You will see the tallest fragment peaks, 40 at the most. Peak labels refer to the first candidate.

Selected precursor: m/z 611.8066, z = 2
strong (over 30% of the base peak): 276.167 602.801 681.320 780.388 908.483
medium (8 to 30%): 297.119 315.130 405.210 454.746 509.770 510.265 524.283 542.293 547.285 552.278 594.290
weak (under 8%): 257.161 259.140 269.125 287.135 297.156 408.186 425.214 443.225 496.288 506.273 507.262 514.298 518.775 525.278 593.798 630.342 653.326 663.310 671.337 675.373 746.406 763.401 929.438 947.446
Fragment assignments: {"p-H2O^2+": 602.80, "y6": 780.39, "y5": 681.32, "y2": 276.17, "y7": 908.48, "y4": 552.28, "y9^2+": 547.29, "b5-H2O": 524.28, "y7^2+": 454.75, "b3-H2O": 297.12, "b3": 315.13, "b5": 542.29, "y8-NH3^2+": 510.27, "y8-H2O^2+": 509.77, "y3": 405.21, "b4-H2O": 425.21, "y5-H2O": 663.31, "b8": 947.45, "b4": 443.23, "b6-H2O": 653.33, "b6": 671.34, "y2-NH3": 259.14, "b8-H2O": 929.44, "y8^2+": 518.78, "internal QK": 257.16, "a3": 287.14, "a5": 514.30}
Ranking: {"EGQKVEFETR": "99%"}
Modifications: none | Molecular formula: C52H83N15O19 | Theoretical neutral mass: 1221.5990 Da | Share of listed intensity explained: 90% | Neutral mass: 1221.599 Da | Termini: one end was not made by the enzyme

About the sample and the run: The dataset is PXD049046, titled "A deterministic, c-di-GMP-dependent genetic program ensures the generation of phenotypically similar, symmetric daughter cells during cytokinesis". Organism: Myxococcus xanthus. Conditions of this sample: material: cells; treatment: biotin 100 µM and cephalexin 35 µg/ml; time: 4 h; medium: 1% CTT liquid medium; extract: streptavidin enrichment of biotinylated proteins, on-bead tryptic digest. For digestion, trypsin was used. Precursors were fragmented using HCD; instrument: Orbitrap Exploris 480.